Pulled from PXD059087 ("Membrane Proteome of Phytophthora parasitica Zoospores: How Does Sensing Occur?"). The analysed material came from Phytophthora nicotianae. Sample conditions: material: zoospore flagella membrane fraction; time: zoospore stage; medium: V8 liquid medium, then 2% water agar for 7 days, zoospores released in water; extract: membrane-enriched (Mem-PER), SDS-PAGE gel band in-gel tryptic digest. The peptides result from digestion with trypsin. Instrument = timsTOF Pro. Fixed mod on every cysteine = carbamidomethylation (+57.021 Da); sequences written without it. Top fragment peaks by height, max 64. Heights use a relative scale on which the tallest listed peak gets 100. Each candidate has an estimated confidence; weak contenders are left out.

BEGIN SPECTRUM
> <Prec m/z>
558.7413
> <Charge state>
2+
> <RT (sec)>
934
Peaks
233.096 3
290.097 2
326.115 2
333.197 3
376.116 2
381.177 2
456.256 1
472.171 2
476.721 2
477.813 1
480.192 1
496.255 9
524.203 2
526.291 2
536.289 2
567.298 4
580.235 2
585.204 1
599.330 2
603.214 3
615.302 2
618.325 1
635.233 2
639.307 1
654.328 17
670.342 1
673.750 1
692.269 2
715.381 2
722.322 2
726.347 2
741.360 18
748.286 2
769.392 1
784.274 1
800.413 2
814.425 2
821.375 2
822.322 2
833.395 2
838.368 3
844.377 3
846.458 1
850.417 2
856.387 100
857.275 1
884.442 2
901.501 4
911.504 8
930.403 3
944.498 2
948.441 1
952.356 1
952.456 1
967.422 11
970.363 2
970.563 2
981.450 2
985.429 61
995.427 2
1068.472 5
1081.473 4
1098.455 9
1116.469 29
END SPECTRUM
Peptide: MEDSSAYWK (99%)
Modified residues: none | Elemental formula: C49H69N11O17S | Precursor error: +7.8 ppm | Share of listed intensity explained: 72% | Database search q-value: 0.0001 | Precursor neutral mass: 1115.468 Da
Fragment assignments:
a2 233.096
int(DSS) 290.097
y2 333.197
b3 376.116
y3 496.255
y4 567.298
b6-H2O 603.214
y5 654.328
y6 741.360
b7 784.274
y7-H2O 838.368
y7 856.387
b8-H2O 952.356
y8-H2O 967.422
b8 970.363
y8 985.429
precursor 1116.469